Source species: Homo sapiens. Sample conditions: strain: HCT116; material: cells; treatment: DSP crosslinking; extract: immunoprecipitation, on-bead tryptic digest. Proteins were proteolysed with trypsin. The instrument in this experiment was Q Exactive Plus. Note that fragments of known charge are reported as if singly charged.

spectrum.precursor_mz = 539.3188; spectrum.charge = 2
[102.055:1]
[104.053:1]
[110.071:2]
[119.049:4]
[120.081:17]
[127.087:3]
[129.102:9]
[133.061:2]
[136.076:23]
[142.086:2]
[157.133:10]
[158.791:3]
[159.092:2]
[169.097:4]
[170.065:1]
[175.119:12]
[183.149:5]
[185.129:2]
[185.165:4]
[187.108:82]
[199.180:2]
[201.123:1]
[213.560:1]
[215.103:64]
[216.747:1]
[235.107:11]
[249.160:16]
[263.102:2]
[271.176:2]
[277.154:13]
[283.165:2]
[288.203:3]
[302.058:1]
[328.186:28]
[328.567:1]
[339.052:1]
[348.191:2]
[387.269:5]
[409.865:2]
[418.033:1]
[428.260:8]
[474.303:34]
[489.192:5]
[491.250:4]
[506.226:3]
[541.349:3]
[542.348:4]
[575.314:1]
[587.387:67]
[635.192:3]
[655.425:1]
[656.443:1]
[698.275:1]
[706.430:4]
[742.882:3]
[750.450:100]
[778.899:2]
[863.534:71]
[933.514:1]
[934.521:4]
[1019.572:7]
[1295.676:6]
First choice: DVLYLSVIR [99%]
Chemical formula: C50H84N12O14
Calculated mass: 1076.6230 Da
Precursor mass error: +0.0 ppm
Matched intensity: 77%
Organism: Homo sapiens
Precursor neutral mass: 1076.623 Da
Labelled peaks: 750.450 y6, 187.108 a2, 863.534 y7, 587.387 y5, 215.103 b2, 474.303 y4, 328.186 b3, 136.076 immonium Y, 249.160 internal LY-28, 277.154 internal LY, 175.119 y1, 387.269 y3, 491.250 b4, 288.203 y2, 271.176 y2-17, 201.123 internal LS